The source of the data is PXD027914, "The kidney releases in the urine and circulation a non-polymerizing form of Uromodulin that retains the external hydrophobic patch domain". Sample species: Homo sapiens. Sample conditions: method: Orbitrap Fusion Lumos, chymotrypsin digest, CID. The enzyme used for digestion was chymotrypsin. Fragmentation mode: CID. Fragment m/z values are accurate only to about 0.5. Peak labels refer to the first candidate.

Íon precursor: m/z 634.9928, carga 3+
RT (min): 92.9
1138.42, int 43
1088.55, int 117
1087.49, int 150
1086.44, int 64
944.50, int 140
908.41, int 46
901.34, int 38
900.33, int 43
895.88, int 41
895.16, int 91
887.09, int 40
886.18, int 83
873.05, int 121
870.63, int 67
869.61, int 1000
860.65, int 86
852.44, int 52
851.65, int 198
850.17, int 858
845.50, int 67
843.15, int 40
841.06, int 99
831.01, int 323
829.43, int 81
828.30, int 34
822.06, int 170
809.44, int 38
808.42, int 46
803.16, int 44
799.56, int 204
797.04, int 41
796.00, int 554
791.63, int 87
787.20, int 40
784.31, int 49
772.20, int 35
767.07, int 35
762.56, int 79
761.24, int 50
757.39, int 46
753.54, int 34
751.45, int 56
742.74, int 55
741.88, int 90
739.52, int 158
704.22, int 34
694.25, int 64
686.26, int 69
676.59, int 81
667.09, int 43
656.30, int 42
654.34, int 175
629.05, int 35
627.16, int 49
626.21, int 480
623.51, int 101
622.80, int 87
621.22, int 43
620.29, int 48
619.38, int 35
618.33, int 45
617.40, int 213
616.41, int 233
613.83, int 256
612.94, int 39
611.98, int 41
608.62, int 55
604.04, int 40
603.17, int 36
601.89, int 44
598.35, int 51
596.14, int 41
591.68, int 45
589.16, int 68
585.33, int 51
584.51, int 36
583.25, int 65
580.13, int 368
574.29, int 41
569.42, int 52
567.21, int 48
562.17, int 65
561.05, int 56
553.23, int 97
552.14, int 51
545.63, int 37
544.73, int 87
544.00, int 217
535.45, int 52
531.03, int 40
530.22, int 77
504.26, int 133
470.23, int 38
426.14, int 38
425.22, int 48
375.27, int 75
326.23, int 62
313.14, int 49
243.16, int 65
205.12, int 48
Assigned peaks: 205.12 is y1 +W, 552.14 is y4 +MDT, 908.41 is y7 +KEV, 504.26 is y8^2 +V, 831.01 is y14^2, 243.16 is b2 +LE, 530.22 is b5 +EAS, 686.26 is b6 +R, 676.59 is b12^2, 741.88 is b13^2 +M, 850.17 is b15^2 +DT, 1087.49 is y9-NH3, 544.00 is y9-H2O^2, 822.06 is y14-H2O^2, 425.22 is b4-H2O, 841.06 is b15-H2O^2, 553.23 is y9^2 or b10-H2O^2, 799.56 is b14^2 or b7, 1088.55 is y9-NH3 M+1
Top candidate: LEEASRLPVKEVMDTW
Confidence in the match: 99%
Modified residues: none | Chemical formula: C84H135N21O27S | Calculated mass: 1901.9557 Da | Precursor mass error: +0.5 ppm | Matched intensity: 28% | Source protein: Glutamyl aminopeptidase (ENPEP, Q07075) | Residues: 523-538 | Order not fixed by the main ion series: L1-E2, E3-S5, L7-P8, K10-V12, D14-T15